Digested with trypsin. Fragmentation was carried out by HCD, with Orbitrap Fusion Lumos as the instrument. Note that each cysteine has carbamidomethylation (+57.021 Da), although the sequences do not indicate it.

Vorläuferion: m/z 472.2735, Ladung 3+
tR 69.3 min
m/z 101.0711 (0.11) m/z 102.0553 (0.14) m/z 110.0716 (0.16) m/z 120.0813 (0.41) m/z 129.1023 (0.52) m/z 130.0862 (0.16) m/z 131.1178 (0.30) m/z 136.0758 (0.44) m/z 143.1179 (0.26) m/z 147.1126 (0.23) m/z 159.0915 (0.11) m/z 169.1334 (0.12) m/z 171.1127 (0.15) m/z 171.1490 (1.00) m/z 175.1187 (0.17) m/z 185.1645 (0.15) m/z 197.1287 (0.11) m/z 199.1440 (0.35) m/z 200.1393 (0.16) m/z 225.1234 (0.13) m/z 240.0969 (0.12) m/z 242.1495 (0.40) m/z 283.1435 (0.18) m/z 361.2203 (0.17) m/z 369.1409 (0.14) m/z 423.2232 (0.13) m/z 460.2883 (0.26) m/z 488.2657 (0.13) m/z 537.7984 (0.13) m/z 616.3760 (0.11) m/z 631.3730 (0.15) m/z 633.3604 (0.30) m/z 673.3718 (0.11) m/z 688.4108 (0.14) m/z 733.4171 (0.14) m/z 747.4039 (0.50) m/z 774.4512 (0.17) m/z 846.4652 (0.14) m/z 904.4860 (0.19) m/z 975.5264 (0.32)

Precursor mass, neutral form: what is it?
Multiplying (m/z − 1.00728) by 3 gives a neutral mass of 1413.799 Da.

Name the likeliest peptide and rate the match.
LQVVASEWNLKK, firm

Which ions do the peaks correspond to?
101.07 is imm(Q); 102.06 is imm(E); 129.10 is y1-H2O; 130.09 is y1-NH3; 147.11 is y1; 159.09 is imm(W); 225.12 is b2-NH3; 242.15 is b2; 488.27 is y8²⁺; 537.80 is y9²⁺; 688.41 is y5; 904.49 is y7; 975.53 is y8

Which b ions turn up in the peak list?
b2.

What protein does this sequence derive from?
Midasin (Mdn1, A2ANY6), residues 2843 to 2854.

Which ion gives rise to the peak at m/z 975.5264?
m/z 975.5264 is y8: the last 8 residues (ASEWNLKK), charge 1+.

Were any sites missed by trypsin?
Missed after K11; count 1.